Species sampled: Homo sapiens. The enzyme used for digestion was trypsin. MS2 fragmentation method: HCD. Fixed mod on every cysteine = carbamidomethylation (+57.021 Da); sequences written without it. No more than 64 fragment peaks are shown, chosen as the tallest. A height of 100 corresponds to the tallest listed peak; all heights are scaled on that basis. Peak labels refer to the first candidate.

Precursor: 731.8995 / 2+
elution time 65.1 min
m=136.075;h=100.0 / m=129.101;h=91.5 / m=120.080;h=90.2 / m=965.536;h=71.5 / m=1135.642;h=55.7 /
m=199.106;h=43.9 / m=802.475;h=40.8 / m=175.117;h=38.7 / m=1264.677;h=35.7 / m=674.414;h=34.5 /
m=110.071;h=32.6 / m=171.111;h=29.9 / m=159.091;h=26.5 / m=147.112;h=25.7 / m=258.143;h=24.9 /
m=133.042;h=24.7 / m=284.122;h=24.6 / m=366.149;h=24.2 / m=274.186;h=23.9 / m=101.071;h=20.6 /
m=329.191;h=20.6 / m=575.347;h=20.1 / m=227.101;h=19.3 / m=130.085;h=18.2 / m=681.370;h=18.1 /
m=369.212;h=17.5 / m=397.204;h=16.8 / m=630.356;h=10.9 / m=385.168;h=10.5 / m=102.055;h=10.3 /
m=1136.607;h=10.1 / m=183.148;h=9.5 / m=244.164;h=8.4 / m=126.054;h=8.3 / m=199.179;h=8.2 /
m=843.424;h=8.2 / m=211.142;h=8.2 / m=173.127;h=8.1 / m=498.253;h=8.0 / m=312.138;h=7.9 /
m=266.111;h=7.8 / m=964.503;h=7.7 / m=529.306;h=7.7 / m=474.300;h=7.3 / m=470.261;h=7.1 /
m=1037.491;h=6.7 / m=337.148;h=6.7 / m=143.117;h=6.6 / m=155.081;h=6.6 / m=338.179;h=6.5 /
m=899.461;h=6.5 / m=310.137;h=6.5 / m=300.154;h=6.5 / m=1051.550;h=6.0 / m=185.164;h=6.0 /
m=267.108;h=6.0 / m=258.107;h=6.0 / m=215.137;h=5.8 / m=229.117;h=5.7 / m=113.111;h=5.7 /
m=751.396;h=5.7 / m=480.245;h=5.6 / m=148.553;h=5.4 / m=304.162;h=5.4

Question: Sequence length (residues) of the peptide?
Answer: It contains 13 residues.

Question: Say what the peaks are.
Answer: 175.117 -> y1 +R | 474.300 -> y4 +SVL | 575.347 -> y5 +T | 674.414 -> y6 +V | 802.475 -> y7 +Q | 965.536 -> y8 +Y | 1135.642 -> y10 +GL | 1264.677 -> y11 +E | 681.370 -> y12²⁺ +P | 199.106 -> b2 +TP | 385.168 -> b4 +EG | 498.253 -> b5 +L | 310.137 -> b3-H2O | 480.245 -> b5-H2O | 171.111 -> a2 | 300.154 -> a3 | 470.261 -> a5 | 227.101 -> internal PE | 266.111 -> internal PEG-H2O | 284.122 -> internal PEG | 397.204 -> internal PEGL | 101.071 -> imm(Q) | 102.055 -> imm(E) | 136.075 -> imm(Y)

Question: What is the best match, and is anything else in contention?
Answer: TPEGLYQVTSVLR 0.99

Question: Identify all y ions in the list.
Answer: y1, y4, y5, y6, y7, y8, y10, y11 and y12.

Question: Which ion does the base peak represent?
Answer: The identity of the m/z 136.075 peak is imm(Y): the immonium ion of tyrosine.

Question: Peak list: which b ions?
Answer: b2, b4 and b5.